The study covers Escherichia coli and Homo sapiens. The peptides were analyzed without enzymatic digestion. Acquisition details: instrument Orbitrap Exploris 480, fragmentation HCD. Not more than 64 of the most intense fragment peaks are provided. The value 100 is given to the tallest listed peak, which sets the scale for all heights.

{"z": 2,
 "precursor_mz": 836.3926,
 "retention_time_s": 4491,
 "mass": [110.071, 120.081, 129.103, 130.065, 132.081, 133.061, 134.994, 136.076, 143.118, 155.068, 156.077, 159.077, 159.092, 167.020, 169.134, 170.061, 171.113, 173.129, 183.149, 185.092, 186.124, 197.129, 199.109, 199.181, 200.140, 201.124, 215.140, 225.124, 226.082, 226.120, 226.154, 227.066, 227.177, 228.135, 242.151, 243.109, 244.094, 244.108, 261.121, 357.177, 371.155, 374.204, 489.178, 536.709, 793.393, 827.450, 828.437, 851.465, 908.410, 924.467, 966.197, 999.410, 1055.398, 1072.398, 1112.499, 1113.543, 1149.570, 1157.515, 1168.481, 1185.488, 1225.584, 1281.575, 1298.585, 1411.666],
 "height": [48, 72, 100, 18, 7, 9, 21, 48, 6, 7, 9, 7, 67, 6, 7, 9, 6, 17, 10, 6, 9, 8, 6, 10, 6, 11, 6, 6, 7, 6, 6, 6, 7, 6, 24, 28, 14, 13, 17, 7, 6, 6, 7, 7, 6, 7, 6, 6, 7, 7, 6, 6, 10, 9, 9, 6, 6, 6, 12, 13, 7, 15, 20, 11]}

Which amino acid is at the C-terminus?
N, that is, asparagine.

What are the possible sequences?
* WGFDDEANHLLLQN (confidence 99%)

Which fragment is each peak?
m/z 120.081: Imm-F
m/z 159.092: Imm-W
m/z 110.071: Imm-H
m/z 243.109: y2-H2O
m/z 242.151: LQ internal
m/z 1298.585: b11
m/z 261.121: y2
m/z 1281.575: b11-NH3
m/z 244.094: y2-NH3
m/z 244.108: b2
m/z 1185.488: b10
m/z 1168.481: b10-NH3
m/z 1411.666: b12
m/z 199.181: LL-CO internal
m/z 1055.398: b9-NH3
m/z 1072.398: b9
m/z 133.061: y1
m/z 227.177: LL internal
m/z 536.709: b9++
m/z 357.177: y3-NH3
m/z 374.204: y3
m/z 851.465: y7
m/z 1149.570: y10-NH3

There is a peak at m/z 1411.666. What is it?
Ion b12 is the peak at m/z 1411.666: the first 12 residues (WGFDDEANHLLL), charge 1+.

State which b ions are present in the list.
b2, b9, b10, b11 and b12.